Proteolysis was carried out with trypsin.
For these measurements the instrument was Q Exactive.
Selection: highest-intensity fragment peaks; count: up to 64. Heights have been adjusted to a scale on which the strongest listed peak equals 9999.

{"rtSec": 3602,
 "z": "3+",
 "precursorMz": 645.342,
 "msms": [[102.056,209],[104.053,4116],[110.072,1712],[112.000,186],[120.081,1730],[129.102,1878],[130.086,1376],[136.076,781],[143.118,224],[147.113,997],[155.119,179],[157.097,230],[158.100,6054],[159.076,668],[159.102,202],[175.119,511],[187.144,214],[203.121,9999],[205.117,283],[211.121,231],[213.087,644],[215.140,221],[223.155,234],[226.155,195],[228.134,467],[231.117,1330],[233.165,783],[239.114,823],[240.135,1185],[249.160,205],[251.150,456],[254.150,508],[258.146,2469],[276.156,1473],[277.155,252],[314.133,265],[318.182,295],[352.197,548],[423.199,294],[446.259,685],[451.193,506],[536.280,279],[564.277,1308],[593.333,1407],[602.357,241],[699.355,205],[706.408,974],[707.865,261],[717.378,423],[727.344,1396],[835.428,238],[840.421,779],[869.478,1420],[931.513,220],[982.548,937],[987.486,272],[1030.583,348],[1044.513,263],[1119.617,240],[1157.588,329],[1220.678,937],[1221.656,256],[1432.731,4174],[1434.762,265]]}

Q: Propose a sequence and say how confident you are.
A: MVGTLPDTHLYIFGIEK
Confidence: firm, 99%

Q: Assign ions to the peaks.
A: 147.113 = y1; 276.156 = y2; 446.259 = y4; 593.333 = y5; 706.408 = y6; 869.478 = y7; 982.548 = y8; 1119.617 = y9; 1220.678 = y10; 1432.731 = y12; 231.117 = b2; 129.102 = y1-18; 130.086 = y1-17; 258.146 = y2-18; 707.865 = y12-18^2+; 203.121 = a2; 157.097 = int(VG); 159.076 = int(GT); 187.144 = int(TL-28); 211.121 = int(TH-28); 213.087 = int(PD); 215.140 = int(TL); 223.155 = int(HL-28); 239.114 = int(TH); 249.160 = int(LY-28); 251.150 = int(HL); 277.155 = int(LY); 314.133 = int(PDT); 318.182 = int(IFG); 352.197 = int(THL); 451.193 = int(PDTH); 564.277 = int(PDTHL); 727.344 = int(PDTHLY); 102.056 = Imm-E; 104.053 = Imm-M; 110.072 = Imm-H; 120.081 = Imm-F; 136.076 = Imm-Y

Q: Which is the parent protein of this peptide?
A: (Fe-S)-binding protein (TPE_1245, S5ZU81, Treponema pedis), residues 222 to 238.

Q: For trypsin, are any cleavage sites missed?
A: No missed sites.